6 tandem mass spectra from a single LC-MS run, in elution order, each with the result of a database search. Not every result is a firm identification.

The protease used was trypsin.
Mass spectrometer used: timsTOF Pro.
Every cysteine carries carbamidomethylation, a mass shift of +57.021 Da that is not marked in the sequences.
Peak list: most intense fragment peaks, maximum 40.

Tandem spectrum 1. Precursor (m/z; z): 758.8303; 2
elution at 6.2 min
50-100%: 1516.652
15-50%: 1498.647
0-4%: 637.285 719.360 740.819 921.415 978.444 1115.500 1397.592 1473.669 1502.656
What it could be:
* ENGTHGSDSVESAAR	strong, 90%
Modified residues: none; Elemental formula: C58H93N21O27; Cleavage: one end was not made by the enzyme
Interpreted peaks: 1516.652 [precursor+], 1115.500 [y11+], 978.444 [y10+], 637.285 [y13++], 719.360 [y7+], 921.415 [y9+]

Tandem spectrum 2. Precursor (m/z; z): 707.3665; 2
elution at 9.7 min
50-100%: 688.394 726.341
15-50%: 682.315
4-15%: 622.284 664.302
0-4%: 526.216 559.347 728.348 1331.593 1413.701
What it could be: unidentified

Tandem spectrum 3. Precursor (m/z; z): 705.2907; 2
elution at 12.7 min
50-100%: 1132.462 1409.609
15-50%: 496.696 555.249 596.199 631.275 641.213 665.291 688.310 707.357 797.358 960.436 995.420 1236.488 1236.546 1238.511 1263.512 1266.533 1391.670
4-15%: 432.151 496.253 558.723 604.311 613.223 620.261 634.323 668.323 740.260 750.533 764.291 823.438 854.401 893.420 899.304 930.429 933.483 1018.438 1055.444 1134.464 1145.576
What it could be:
* M[Oxidation]VHNGIEYGDMQ	moderate, 80%
Interpreted peaks: 1132.462 [b10+], 797.358 [b7+], 1263.512 [b11+], 960.436 [b8+], 596.199 [y5-NH3+], 668.323 [b6+], 432.151 [y4-H2O+], 613.223 [y5+]

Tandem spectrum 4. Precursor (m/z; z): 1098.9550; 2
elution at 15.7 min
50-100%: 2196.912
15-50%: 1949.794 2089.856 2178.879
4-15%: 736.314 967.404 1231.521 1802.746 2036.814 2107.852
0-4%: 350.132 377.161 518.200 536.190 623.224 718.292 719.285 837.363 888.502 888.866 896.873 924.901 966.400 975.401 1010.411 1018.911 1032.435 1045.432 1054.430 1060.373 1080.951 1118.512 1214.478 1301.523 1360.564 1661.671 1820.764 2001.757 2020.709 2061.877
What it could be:
* ADYADSLTENGTHGSDSVESAA	very strong, 99%
Modified residues: none; Elemental formula: C88H133N25O41; Cleavage: one end was not made by the enzyme
Interpreted peaks: 2196.912 [precursor+], 1949.794 [b19+], 2089.856 [b21-H2O+], 2107.852 [b21+], 2036.814 [b20+], 736.314 [b7+], 1802.746 [b18-H2O+], 1231.521 [y13+], 975.401 [b19++], 1820.764 [b18+], 377.161 [y4+], 623.224 [b6+], 837.363 [b8+], 966.400 [b9+], 1054.430 [b21++], 536.190 [b5+], 350.132 [b3+], 888.866 [y18++], 1010.411 [b20-NH3++], 1045.432 [b21-H2O++], 718.292 [b7-H2O+], 1214.478 [y13-NH3+], 1360.564 [y14+], 1018.911 [b20++]

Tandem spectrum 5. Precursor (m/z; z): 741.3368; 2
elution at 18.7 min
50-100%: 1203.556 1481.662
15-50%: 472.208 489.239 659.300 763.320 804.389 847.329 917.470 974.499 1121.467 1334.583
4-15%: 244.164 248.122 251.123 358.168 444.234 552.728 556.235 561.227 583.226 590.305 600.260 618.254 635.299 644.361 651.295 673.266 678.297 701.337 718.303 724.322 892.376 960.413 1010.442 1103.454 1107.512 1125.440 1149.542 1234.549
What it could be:
* DIENQYETQITQ	very strong, 99%
Modified residues: none; Elemental formula: C62H96N16O26; Protein match: Keratin, type I cytoskeletal 9 (KRT9, P35527); Cleavage: one end was not made by the enzyme
Interpreted peaks: 1481.662 [precursor+], 763.320 [b6+], 1121.467 [b9+], 472.208 [b4+], 701.337 [y6-H2O+], 600.260 [b5+], 892.376 [b7+], 1234.549 [b10+], 248.122 [y2+], 590.305 [y5+], 583.226 [b5-NH3+], 1103.454 [b9-H2O+]

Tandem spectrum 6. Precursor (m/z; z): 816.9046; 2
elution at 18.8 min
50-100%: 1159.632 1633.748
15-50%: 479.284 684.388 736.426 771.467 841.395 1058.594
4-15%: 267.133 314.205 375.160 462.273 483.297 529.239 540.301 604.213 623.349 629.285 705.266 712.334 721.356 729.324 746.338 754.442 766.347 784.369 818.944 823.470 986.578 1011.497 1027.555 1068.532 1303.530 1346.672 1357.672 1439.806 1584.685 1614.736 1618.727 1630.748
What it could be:
* AIAQVGTISANSDETVG	weak, 60%
Interpreted peaks: 736.426 [b8-H2O+], 1357.672 [b14+], 483.297 [b5+], 754.442 [b8+], 623.349 [b7-H2O+], 823.470 [b9-H2O+]